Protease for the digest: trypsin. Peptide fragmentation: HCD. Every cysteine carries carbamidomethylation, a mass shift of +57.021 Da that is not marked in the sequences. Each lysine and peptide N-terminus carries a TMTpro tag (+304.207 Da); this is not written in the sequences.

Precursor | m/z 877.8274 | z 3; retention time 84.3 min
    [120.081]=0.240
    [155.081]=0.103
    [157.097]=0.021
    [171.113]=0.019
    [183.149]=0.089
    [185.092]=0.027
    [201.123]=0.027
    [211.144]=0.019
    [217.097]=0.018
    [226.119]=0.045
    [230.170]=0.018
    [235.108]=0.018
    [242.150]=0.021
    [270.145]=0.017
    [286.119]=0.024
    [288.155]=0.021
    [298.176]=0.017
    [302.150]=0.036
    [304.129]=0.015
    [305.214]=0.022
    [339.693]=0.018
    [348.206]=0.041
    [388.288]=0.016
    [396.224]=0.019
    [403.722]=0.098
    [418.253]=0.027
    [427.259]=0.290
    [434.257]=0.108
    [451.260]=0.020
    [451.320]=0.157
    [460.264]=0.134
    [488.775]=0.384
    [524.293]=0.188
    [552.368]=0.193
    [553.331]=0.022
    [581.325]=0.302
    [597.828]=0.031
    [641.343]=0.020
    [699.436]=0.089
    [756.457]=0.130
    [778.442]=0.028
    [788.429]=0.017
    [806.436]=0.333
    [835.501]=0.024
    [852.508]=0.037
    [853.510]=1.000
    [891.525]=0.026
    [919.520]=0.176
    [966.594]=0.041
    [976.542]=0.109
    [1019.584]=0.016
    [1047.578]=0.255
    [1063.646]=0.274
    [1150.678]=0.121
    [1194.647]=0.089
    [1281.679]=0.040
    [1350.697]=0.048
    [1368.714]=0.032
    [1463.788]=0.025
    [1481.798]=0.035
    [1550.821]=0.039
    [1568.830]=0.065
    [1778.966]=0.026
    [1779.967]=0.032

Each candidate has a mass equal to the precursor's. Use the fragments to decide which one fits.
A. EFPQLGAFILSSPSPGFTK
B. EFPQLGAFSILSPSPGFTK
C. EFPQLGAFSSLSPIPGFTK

Which one? C, EFPQLGAFSSLSPIPGFTK. b and y ions with a match: 14 for A, 15 for B and 21 for C.

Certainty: secure, 99%
What each peak is: imm(F) = 120.081 | PG internal = 155.081 | SP-CO internal = 157.097 | LG internal = 171.113 | PI-CO internal = 183.149 | SP internal = 185.092 | SL internal = 201.123 | PI internal = 211.144 | FS-H2O internal = 217.097 | PQ internal = 226.119 | FS internal = 235.108 | QL internal = 242.150 | SSL-H2O internal = 270.145 | SSL internal = 288.155 | LSP internal = 298.176 | PGF internal = 302.150 | cleaved tag = 305.214 | PQLG internal = 396.224 | y5-H2O^2 = 418.253 | y5^2 = 427.259 | b1 = 434.257 | y1 = 451.320 | y2 = 552.368 | a2 = 553.331 | b2 = 581.325 | y3 = 699.436 | y4 = 756.457 | a4 = 778.442 | b4-H2O = 788.429 | b4 = 806.436 | y5-H2O = 835.501 | y5 = 853.510 | a5 = 891.525 | b5 = 919.520 | y6 = 966.594 | b6 = 976.542 | a7 = 1019.584 | b7 = 1047.578 | y7 = 1063.646 | y8 = 1150.678 | b8 = 1194.647 | b9 = 1281.679 | b10-H2O = 1350.697 | b10 = 1368.714 | b11-H2O = 1463.788 | b11 = 1481.798 | b12-H2O = 1550.821 | b12 = 1568.830 | b14 = 1778.966 | b14 iso1 = 1779.967